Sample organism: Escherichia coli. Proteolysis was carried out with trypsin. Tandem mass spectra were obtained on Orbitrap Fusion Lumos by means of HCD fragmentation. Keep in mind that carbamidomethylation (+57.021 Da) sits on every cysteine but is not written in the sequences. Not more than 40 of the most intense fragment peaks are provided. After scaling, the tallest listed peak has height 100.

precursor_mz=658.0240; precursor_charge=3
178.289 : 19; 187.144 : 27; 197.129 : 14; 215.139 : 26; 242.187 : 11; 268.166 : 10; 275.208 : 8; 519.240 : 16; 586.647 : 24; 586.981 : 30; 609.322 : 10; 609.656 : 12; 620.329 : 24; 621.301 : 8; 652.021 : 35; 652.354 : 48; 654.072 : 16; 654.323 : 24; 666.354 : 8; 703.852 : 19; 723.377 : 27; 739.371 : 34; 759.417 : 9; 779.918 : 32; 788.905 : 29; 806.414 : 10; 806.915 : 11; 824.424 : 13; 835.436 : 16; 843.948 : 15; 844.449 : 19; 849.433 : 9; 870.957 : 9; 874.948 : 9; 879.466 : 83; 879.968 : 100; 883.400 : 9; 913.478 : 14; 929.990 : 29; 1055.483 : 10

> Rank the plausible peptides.
LTAQINHLQGHFAEHKK [confident]

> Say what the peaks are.
275.208 -> y2 +KK, 759.417 -> y6, 666.354 -> y11^2, 723.377 -> y12^2 +N, 779.918 -> y13^2 +I, 843.948 -> y14^2 +Q, 879.466 -> y15^2 +A, 586.647 -> y15^3, 929.990 -> y16^2 +T, 620.329 -> y16^3, 215.139 -> b2 +LT, 849.433 -> b15^2, 913.478 -> b16^2 +K, 835.436 -> y14-NH3^2, 870.957 -> y15-NH3^2, 197.129 -> b2-H2O, 268.166 -> b3-H2O, 187.144 -> a2, 652.021 -> prec-H2O^3, 652.354 -> prec-NH3^3, 586.981 -> y15^3 isotope, 844.449 -> y14^2 isotope, 879.968 -> y15^2 isotope